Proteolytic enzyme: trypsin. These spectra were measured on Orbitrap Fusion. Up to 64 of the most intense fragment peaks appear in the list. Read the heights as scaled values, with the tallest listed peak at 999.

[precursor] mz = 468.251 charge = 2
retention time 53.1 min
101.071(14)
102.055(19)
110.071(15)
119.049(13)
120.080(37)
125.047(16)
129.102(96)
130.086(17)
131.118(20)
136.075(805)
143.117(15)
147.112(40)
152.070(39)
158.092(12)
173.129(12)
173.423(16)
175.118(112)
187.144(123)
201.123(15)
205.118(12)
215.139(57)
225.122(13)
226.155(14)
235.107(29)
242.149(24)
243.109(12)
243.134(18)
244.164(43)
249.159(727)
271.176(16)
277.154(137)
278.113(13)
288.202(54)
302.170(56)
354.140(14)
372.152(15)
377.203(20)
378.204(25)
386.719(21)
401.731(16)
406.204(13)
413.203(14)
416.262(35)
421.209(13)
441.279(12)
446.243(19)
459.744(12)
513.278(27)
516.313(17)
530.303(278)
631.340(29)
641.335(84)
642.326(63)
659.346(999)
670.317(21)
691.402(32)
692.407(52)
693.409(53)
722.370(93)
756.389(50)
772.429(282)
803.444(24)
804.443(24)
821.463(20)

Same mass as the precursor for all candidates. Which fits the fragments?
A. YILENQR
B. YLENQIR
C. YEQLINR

YLENQIR, choice B.

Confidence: 0.99
Fragment matches:
* 101.071 = immonium Q
* 102.055 = immonium E
* 136.075 = immonium Y
* 158.092 = y1-17
* 175.118 = y1
* 215.139 = int LE-28
* 225.122 = int LE-18
* 242.149 = int QI
* 243.109 = int NQ
* 243.134 = int LE
* 249.159 = a2
* 271.176 = y2-17
* 277.154 = b2
* 288.202 = y2
* 354.140 = int ENQ-18
* 372.152 = int ENQ
* 378.204 = a3
* 386.719 = y6^2+
* 416.262 = y3
* 513.278 = y4-17
* 530.303 = y4
* 641.335 = y5-18
* 659.346 = y5
* 772.429 = y6